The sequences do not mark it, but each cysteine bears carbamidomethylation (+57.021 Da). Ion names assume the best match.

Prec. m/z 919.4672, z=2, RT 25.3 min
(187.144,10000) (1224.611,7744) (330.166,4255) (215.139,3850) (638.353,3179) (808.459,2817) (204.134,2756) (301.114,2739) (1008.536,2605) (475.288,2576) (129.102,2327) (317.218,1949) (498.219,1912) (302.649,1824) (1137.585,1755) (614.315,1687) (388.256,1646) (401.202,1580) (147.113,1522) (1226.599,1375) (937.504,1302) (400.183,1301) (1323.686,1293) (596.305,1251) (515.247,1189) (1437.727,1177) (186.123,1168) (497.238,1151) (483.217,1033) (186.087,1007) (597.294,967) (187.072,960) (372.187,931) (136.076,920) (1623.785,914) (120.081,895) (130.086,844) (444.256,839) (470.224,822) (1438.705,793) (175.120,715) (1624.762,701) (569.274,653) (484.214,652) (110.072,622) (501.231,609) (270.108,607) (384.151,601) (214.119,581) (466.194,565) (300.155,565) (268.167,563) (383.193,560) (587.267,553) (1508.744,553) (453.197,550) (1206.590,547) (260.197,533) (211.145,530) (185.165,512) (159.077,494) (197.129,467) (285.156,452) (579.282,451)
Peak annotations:
187.144 a2
1224.611 y12
330.166 b3
215.139 b2
638.353 y6
808.459 y8
204.134 y2
301.114 DAN internal
1008.536 y10
475.288 y5
129.102 y1-H2O
317.218 y3
498.219 b5-NH3
1137.585 y11
614.315 b6
388.256 y4
401.202 b4
147.113 y1
937.504 y9
400.183 DANV internal
1323.686 y13
596.305 b6-H2O
515.247 b5
1437.727 y14
186.123 y2-H2O
497.238 b5-H2O
186.087 AN internal
597.294 b6-NH3
187.072 DA internal
372.187 ANVS internal
136.076 immonium Y
1623.785 y16
130.086 y1-NH3
214.119 NV internal
300.155 IDA internal
383.193 b4-H2O
1206.590 y12-H2O
159.077 SA internal
197.129 b2-H2O
285.156 ANV internal
Call: TIDANVSEAEGIYSALGK - high, 99%
Mass error: +5.1 ppm
Bonds covered: 15 of 17
Observed mass: 1836.920 Da

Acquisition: This sample is of Brachypodium distachyon origin. The digesting enzyme was trypsin. Instrument and fragmentation method: Q Exactive HF, HCD.